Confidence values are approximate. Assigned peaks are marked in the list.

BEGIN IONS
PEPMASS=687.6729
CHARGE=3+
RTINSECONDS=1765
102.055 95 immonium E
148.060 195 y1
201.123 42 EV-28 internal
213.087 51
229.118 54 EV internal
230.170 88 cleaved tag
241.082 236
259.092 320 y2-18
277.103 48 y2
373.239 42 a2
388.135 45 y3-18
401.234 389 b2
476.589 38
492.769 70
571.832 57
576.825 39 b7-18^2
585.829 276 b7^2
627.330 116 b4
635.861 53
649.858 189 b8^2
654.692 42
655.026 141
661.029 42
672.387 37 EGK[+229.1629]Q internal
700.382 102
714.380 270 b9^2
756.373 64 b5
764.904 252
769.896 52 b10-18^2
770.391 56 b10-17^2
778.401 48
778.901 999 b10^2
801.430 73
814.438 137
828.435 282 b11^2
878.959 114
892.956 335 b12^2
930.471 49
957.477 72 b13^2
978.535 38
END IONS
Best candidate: [+229.1629]-GNPQ[+0.9840]EGK[+229.1629]QEEVEEE, probability 0.95
Molecular formula: C80[13C]8H139N19[15N]2O35
Matched intensity: 73%
Bonds covered: 10 of 13
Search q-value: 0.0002
From protein: Choline transporter-like protein (Slc44a2, A0A1L1SU40)
Protein positions: 157-170
Protein's organism: Mus musculus
Neutral mass: 2059.997 Da
Order taken from the database: G1-N2, P3-Q4, G6-K7

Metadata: Sample origin: Mus musculus. Recorded for this sample: strain: C57BL/6J; material: quadriceps muscle; extract: TiO2 phosphopeptide enrichment (acetyl-lysine flow-through); sex: female; mixed groups: young, aged, aged + Corylin, pooled reference. Digestion protease: trypsin. Instrument of acquisition: Orbitrap Fusion Lumos.